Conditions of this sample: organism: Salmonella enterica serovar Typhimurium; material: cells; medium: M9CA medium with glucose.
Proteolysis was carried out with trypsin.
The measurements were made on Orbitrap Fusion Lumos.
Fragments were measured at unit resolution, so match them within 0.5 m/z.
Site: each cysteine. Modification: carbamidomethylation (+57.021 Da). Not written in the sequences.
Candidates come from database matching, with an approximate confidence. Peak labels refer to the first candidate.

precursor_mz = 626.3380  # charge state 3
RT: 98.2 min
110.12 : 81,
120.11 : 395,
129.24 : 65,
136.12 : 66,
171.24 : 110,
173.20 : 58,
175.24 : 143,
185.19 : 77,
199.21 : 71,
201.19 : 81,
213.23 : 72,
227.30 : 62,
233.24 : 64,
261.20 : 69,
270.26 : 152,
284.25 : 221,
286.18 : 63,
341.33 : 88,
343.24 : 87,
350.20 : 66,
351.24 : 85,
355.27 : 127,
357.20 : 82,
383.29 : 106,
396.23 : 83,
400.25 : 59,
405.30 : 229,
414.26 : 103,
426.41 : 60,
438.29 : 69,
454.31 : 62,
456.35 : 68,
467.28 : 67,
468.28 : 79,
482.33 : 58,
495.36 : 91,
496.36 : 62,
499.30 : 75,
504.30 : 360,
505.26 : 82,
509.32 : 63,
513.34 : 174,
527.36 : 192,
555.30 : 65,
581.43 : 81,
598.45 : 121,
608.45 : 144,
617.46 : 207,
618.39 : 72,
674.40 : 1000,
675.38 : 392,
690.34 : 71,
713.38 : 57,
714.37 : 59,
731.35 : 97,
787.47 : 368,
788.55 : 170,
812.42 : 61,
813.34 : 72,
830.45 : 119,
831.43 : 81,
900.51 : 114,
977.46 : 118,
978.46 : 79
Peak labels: 175.24: y1, 405.30: y3, 504.30: y4, 617.46: y5, 674.40: y6, 787.47: y7, 900.51: y8, 201.19: b2, 731.35: b7, 830.45: b8, 977.46: b9, 286.18: y2-H2O, 284.25: b3-H2O, 527.36: b5-H2O, 713.38: b7-H2O, 714.37: b7-NH3, 812.42: b8-H2O, 813.34: b8-NH3, 173.20: a2, 120.11: immonium F, 505.26: y4 iso1, 618.39: y5 iso1, 675.38: y6 iso1, 831.43: b8 iso1, 978.46: b9 iso1
Interpretation: VTTENGEVFLLGLVTER (0.99)
Mods: none
Chemical formula: C83H137N21O28
Calculated mass: 1875.9942 Da
Share of listed intensity explained: 58%
Bond coverage: 10 of 16
Measured neutral mass: 1875.992 Da
Order taken from the database: V1-T2, T3-E7, T15-E16